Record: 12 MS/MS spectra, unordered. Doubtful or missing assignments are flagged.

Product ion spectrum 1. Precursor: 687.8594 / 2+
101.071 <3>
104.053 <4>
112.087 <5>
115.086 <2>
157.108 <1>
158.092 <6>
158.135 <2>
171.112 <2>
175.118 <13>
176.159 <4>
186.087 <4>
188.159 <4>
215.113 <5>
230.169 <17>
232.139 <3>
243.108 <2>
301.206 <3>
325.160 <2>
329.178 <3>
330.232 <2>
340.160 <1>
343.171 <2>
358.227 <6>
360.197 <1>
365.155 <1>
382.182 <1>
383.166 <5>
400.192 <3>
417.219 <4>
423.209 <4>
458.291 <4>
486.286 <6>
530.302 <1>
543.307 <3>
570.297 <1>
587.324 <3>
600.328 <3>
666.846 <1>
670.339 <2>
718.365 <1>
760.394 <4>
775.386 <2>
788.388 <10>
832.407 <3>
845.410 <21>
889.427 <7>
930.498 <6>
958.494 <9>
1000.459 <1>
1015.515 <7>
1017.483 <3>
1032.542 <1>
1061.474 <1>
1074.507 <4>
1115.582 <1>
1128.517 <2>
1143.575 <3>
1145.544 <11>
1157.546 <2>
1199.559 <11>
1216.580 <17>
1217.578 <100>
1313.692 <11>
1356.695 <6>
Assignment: [+229.1629]-AMSYYLANGR
Reliability: tentative
Peak labels:
104.053  immonium M
112.087  immonium R-NH3
157.108  y1-H2O
158.092  y1-NH3
175.118  y1
215.113  y2-NH3
230.169  intact tag
232.139  y2
243.108  int. ANG
301.206  b1
400.192  y4-NH3
417.219  y4
530.302  y5
845.410  b5
930.498  a6
958.494  b6
1074.507  y9
1143.575  b8

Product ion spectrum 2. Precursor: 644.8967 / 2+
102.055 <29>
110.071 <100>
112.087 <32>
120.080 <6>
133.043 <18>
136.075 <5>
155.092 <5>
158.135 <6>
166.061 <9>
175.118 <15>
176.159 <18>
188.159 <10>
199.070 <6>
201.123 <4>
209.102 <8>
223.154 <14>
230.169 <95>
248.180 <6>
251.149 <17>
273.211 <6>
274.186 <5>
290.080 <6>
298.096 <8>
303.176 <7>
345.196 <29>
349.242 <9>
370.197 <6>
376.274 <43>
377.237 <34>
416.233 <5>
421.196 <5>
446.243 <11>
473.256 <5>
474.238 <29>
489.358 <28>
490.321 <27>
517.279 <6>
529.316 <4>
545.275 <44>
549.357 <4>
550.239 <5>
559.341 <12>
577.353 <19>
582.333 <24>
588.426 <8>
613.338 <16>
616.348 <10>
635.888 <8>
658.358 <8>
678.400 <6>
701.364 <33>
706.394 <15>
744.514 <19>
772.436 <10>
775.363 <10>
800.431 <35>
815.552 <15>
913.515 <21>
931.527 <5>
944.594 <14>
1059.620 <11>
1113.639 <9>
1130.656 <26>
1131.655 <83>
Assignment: [+229.1629]-DEQVVLK[+229.1629]
Reliability: tentative
Peak labels:
102.055  immonium E
230.169  intact tag
345.196  b1
376.274  y1
446.243  a2
474.238  b2
489.358  y2
588.426  y3
635.888  parent-H2O^2
701.364  b4
772.436  a5
800.431  b5
815.552  y5
913.515  b6
944.594  y6

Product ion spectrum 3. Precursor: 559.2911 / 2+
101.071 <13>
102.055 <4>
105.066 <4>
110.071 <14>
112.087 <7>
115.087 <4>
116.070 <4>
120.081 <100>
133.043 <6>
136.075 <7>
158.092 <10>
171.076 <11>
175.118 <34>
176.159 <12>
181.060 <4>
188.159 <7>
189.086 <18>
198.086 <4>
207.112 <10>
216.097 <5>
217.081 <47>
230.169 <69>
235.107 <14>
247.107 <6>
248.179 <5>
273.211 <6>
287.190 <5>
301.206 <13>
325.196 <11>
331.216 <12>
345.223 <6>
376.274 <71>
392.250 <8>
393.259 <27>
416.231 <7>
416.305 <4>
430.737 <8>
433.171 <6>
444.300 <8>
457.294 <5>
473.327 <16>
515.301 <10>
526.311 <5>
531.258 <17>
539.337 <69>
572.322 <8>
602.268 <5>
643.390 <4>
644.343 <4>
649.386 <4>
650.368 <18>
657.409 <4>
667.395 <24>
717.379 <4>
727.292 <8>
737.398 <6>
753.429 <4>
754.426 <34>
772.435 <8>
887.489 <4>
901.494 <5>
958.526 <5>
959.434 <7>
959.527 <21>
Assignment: unidentified

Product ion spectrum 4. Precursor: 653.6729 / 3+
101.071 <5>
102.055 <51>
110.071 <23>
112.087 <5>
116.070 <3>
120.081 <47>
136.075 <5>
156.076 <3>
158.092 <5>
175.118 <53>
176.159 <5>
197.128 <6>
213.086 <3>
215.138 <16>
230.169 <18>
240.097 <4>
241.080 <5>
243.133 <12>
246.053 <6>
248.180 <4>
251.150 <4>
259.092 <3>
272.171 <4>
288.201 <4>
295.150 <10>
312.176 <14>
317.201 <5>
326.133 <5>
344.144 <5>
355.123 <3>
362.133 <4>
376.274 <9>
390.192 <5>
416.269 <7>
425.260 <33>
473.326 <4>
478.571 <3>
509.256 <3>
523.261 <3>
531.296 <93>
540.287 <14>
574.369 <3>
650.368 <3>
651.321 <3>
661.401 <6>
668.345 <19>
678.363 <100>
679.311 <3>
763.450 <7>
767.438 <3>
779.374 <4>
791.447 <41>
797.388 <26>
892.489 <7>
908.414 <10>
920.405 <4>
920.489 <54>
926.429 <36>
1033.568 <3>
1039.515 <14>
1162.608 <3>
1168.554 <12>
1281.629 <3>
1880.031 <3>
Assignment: no peptide assigned

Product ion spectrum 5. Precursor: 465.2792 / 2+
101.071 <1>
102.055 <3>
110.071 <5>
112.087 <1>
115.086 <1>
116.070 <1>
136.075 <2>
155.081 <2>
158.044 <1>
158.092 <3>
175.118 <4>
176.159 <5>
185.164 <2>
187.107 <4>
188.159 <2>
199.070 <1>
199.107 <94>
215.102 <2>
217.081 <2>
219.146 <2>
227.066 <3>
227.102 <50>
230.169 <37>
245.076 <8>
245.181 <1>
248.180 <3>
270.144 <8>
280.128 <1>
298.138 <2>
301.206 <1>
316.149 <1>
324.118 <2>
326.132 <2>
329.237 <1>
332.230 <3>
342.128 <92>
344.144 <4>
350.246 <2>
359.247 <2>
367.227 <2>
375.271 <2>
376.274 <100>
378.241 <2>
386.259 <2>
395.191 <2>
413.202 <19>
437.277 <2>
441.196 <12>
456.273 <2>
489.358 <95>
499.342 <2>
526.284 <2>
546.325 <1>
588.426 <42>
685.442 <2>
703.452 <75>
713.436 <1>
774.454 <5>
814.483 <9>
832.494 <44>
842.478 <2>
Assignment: no peptide assigned

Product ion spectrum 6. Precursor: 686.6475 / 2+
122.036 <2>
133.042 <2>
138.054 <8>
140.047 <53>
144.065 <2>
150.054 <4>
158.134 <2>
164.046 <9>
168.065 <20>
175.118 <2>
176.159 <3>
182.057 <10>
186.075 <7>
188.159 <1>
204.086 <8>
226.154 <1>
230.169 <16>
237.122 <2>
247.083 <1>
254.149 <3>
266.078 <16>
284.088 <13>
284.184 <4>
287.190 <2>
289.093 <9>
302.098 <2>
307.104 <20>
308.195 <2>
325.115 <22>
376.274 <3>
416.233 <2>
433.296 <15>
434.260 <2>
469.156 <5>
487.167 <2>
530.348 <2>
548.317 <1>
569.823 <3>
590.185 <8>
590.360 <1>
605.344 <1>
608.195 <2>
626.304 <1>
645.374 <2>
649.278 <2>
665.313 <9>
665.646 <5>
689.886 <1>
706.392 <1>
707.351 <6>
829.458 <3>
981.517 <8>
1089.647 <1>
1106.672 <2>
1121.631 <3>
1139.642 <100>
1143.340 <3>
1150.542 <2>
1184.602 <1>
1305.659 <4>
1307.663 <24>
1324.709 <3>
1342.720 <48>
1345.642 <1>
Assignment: not identified

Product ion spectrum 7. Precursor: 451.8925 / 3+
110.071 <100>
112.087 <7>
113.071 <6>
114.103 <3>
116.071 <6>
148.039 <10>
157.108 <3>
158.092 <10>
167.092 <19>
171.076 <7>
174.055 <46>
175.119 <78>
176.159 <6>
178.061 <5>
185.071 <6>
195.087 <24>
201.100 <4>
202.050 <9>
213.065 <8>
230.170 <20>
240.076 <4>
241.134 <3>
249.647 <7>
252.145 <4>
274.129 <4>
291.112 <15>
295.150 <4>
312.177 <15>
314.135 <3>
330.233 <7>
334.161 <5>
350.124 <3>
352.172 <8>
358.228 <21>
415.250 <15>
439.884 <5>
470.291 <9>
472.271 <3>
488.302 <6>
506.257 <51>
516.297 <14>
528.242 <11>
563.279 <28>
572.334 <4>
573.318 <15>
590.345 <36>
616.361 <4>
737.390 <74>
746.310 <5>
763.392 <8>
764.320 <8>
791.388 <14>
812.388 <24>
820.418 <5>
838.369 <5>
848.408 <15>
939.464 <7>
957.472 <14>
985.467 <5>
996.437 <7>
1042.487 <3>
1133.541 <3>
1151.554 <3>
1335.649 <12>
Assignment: unassigned

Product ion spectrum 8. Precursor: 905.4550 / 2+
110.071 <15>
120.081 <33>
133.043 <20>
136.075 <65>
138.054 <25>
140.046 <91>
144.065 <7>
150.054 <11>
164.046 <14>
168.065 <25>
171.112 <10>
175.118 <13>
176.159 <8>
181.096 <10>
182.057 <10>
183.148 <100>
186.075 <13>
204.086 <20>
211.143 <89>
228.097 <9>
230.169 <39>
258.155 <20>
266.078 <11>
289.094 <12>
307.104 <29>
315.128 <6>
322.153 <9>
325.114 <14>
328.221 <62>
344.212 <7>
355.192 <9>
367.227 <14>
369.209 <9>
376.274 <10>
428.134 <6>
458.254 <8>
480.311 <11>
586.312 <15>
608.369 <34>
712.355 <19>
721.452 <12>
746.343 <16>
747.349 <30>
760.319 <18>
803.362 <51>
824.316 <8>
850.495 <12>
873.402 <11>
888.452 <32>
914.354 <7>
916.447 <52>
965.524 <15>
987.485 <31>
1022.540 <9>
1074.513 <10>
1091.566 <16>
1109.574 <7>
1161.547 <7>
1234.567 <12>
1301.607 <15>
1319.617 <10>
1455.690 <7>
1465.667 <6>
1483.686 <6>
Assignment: [+229.1629]-NNQC[+57.0215]GIASSASYPLV
Reliability: confident
Theoretical neutral mass: 1808.8930 Da | Mass error: +1.4 ppm | Cleavages seen: 11 of 14 | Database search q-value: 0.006 | From protein: Uncharacterized protein (NEMVEDRAFT_v1g228590, A7RRH6)
Peak labels:
133.043  immonium C(cam)
136.075  immonium Y
230.169  intact tag
328.221  y3
344.212  b1
458.254  b2
586.312  b3
746.343  b4
803.362  b5
888.452  a6
916.447  b6
987.485  b7
1074.513  b8
1161.547  b9
1301.607  b11-H2O
1319.617  b11

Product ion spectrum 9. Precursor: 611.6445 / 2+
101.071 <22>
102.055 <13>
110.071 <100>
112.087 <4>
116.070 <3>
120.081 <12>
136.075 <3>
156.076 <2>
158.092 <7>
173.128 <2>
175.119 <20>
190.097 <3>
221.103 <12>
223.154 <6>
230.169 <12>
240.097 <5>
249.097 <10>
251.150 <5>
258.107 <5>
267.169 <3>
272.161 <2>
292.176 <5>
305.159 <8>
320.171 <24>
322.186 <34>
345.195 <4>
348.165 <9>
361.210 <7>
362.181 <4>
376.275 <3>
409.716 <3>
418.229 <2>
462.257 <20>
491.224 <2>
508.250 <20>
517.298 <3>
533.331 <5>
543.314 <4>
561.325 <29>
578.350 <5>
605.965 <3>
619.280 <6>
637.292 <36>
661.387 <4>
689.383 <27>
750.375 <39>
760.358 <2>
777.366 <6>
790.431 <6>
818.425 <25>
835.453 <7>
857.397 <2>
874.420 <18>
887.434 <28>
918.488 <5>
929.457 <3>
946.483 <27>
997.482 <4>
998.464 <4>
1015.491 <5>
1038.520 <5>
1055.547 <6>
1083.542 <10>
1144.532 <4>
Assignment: not identified

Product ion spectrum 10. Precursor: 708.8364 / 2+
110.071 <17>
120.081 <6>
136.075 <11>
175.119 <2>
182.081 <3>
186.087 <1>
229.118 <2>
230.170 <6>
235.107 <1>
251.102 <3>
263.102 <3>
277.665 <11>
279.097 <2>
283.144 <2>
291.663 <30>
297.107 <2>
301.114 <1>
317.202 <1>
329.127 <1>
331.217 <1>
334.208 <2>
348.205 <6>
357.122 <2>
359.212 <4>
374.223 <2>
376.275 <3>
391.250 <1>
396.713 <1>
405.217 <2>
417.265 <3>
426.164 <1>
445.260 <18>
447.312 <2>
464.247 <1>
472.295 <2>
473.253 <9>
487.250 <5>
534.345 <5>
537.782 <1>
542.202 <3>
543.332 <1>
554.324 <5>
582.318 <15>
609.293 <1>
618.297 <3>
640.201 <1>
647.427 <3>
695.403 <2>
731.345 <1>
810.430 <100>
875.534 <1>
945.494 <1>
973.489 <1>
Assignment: [+229.1629]-SGAHLDYFDY
Reliability: confident
Theoretical neutral mass: 1415.6560 Da | Mass error: +1.6 ppm | Cleavages seen: 9 of 9 | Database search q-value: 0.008 | From protein: Sepiapterin reductase (NEMVEDRAFT_v1g161481, A7RQ68)
Peak labels:
110.071  immonium H
120.081  immonium F
136.075  immonium Y
182.081  y1
229.118  int. LD
230.170  intact tag
235.107  int. FD-CO
263.102  int. FD
279.097  y2-H2O
297.107  y2
317.202  b1
348.205  b5^2
374.223  b2
396.713  b6-H2O^2
417.265  a3
426.164  y3-H2O
445.260  b3
487.250  b7^2
554.324  a4
582.318  b4
609.293  b9-H2O^2
618.297  b9^2
695.403  b5
810.430  b6
945.494  a7
973.489  b7

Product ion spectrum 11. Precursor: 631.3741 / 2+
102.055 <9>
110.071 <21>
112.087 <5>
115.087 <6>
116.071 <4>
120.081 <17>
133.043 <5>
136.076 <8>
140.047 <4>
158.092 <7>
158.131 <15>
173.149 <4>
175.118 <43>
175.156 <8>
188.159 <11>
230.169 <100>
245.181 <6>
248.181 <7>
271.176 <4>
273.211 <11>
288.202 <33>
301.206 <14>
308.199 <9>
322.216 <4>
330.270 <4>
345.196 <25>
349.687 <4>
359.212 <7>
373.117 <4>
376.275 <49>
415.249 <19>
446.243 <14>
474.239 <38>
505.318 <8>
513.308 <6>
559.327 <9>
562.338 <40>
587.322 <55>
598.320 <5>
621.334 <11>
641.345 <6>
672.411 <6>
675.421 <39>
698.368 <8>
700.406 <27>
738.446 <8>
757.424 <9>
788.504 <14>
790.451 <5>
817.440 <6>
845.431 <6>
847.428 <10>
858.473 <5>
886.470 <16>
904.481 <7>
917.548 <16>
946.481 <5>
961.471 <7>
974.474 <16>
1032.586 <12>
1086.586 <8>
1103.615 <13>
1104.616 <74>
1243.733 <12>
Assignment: [+229.1629]-DELIGEK[+229.1629]
Reliability: fairly confident
Theoretical neutral mass: 1260.7331 Da | Mass error: +0.4 ppm | Cleavages seen: 6 of 6 | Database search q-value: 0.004 | From protein: Triosephosphate isomerase (NEMVEDRAFT_v1g166299, A7S4D2)
Peak labels:
102.055  immonium E
230.169  intact tag
345.196  b1
376.275  y1
446.243  a2
474.239  b2
505.318  y2
559.327  a3
562.338  y3
587.322  b3
672.411  a4
675.421  y4
700.406  b4
757.424  b5
788.504  y5
858.473  a6
886.470  b6
917.548  y6

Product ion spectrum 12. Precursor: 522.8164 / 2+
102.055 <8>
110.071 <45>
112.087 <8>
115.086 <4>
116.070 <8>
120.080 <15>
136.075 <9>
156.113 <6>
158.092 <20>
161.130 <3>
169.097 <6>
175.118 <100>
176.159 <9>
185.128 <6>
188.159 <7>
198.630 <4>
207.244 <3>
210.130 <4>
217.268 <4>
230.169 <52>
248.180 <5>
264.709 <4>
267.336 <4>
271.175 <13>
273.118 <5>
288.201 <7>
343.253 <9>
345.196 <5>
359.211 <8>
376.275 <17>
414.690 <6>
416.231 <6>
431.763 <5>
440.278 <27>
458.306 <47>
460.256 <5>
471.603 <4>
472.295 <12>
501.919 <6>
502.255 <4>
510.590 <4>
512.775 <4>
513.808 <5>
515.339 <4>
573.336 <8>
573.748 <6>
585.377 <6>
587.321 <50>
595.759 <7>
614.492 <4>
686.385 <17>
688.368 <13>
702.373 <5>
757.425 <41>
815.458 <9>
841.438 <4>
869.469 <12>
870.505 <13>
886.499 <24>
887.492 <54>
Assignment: [+229.1629]-LEDVALR
Reliability: fairly confident
Theoretical neutral mass: 1043.6178 Da | Mass error: +0.4 ppm | Cleavages seen: 6 of 6 | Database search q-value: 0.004 | From protein: TFIID subunit TAF5 NTD2 domain-containing protein (NEMVEDRAFT_v1g164541, A7RZJ8)
Peak labels:
102.055  immonium E
112.087  immonium R-NH3
158.092  y1-NH3
175.118  y1
185.128  int. AL
230.169  intact tag
271.175  y2-NH3
288.201  y2
343.253  b1
458.306  y4
472.295  b2
513.808  parent-H2O^2
573.336  y5
587.321  b3
686.385  b4
702.373  y6
757.425  b5
870.505  b6

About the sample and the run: Origin (species): Nematostella vectensis. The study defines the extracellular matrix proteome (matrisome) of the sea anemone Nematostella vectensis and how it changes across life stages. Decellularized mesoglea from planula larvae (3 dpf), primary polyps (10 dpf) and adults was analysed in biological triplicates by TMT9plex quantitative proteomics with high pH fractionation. The protein sample was treated with trypsin for digestion. Recorded on Q Exactive.